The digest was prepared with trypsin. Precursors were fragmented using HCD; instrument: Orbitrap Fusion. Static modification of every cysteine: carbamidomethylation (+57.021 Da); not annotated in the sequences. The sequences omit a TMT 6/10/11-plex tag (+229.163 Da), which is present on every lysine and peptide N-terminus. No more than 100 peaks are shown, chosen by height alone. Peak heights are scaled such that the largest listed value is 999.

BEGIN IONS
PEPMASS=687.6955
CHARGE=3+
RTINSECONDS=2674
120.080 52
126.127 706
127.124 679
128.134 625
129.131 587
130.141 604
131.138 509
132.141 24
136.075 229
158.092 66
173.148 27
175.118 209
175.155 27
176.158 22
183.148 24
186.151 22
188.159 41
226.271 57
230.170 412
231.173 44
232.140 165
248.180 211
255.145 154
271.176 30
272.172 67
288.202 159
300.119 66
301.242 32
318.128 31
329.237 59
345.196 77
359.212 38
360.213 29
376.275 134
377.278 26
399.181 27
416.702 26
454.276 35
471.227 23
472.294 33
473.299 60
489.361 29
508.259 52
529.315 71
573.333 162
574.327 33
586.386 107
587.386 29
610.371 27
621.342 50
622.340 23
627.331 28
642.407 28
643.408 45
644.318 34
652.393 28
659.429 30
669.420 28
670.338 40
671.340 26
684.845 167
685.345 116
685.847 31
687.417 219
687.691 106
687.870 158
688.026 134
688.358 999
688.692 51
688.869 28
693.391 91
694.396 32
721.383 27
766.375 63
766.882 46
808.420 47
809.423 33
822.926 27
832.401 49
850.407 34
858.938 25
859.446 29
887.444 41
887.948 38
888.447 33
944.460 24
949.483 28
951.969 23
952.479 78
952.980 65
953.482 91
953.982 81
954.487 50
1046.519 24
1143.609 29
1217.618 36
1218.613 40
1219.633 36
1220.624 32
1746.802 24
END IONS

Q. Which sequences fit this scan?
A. DYICKDDYIELR [confident]

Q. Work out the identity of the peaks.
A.
126.127	tag reporter
127.124	tag reporter
128.134	tag reporter
129.131	tag reporter
130.141	tag reporter
131.138	tag reporter
132.141	tag reporter+i
136.075	imm Y
158.092	y1-NH3
175.118	y1
230.170	cleaved tag
231.173	cleaved tag+i
271.176	y2-NH3
288.202	y2
345.196	b1
508.259	b2
621.342	b3
622.340	b3+i
627.331	b6^2
684.845	b7^2
685.345	b7^2+i
685.847	b7^2+2i
687.691	p^3
688.026	p^3+i
693.391	y5
694.396	y5+i
766.375	b8^2
766.882	b8^2+i
808.420	y6
809.423	y6+i
822.926	b9^2
858.938	y11^2
859.446	y11^2+i
887.444	b10^2
887.948	b10^2+i
888.447	b10^2+2i

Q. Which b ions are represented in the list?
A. b1, b2, b3, b6, b7, b8, b9 and b10.

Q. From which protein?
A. m7GpppN-mRNA hydrolase (DCP2, Q8IU60), residues 155 to 166.

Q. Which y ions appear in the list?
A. y1, y2, y5, y6 and y11.